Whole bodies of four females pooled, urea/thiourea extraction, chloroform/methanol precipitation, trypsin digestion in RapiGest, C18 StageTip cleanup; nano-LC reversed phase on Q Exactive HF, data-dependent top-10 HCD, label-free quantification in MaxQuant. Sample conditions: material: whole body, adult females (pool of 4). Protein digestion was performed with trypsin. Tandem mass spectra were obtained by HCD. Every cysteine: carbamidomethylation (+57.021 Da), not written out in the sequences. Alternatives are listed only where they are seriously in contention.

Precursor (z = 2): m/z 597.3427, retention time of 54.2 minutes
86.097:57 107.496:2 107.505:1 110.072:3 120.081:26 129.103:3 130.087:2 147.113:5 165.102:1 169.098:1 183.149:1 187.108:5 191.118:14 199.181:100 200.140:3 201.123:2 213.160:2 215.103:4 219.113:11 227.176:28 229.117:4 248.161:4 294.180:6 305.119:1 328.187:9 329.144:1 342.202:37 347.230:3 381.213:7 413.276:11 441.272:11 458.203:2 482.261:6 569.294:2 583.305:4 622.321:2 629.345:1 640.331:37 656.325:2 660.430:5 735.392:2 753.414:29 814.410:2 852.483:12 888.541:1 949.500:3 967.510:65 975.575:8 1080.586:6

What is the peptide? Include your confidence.
LIDVLGTTSFK, 99%

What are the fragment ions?
147.113 → y1 +K
294.180 → y2 +F
381.213 → y3 +S
482.261 → y4 +T
583.305 → y5 +T
640.331 → y6 +G
753.414 → y7 +L
852.483 → y8 +V
967.510 → y9 +D
1080.586 → y10 +I
227.176 → b2 +LI
342.202 → b3 +D
441.272 → b4 +V
129.103 → y1-H2O
130.087 → y1-NH3
622.321 → y6-H2O
949.500 → y9-H2O
199.181 → a2
413.276 → a4
187.108 → int DV-CO
201.123 → int ID-CO
213.160 → int VL
215.103 → int DV
229.117 → int ID
328.187 → int IDV
86.097 → imm L/I
120.081 → imm F

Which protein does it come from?
phosphoglucomutase (alpha-D-glucose-1,6-bisphosphate-dependent) (PSYICH_LOCUS15297, A0A9P0GIZ6), residues 167 to 177.

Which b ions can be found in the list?
b2, b3 and b4.

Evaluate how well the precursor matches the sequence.
The calculated value is m/z 597.3424, and the resulting error is +0.4 ppm.

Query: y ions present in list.
y1, y2, y3, y4, y5, y6, y7, y8, y9 and y10.